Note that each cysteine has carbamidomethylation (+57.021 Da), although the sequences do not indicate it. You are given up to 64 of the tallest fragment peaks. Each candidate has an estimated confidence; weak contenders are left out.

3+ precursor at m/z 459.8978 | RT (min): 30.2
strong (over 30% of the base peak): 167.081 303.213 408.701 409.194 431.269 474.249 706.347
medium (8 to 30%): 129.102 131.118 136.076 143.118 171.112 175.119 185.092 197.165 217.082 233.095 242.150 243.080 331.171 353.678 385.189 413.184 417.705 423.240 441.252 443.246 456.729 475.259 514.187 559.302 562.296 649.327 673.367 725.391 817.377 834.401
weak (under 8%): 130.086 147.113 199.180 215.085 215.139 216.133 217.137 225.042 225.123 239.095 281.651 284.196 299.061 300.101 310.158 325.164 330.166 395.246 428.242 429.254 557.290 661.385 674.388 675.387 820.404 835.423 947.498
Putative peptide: EMGLLQGSSGDKR, probability 99%
Calculated mass: 1376.6718 Da
Precursor error: -0.2 ppm
Intensity explained: 60%
Bonds covered: 9 of 12
Protein: Cell surface glycoprotein MUC18 (MCAM, P43121)
Residues whose order the peaks leave open: E1-M2, G3-L4, G10-D11
Assigned peaks: 175.119 -> y_1; 303.213 -> y_2; 475.259 -> y_4; 562.296 -> y_5; 281.651 -> y_5(2+); 649.327 -> y_6; 325.164 -> y_6(2+); 706.347 -> y_7; 353.678 -> y_7(2+); 834.401 -> y_8; 417.705 -> y_8(2+); 947.498 -> y_9; 474.249 -> y_9(2+); 559.302 -> y_11(2+); 817.377 -> y_8-NH3; 408.701 -> y_8-H2O(2+); 409.194 -> y_8-NH3(2+); 243.080 -> b_2-H2O; 300.101 -> b_3-H2O; 413.184 -> b_4-H2O; 233.095 -> a_2; 143.118 -> int(GL-CO); 171.112 -> int(GL); 242.150 -> int(LQ); 284.196 -> int(GLL)

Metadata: Species: Homo sapiens. Fragmentation technique: HCD.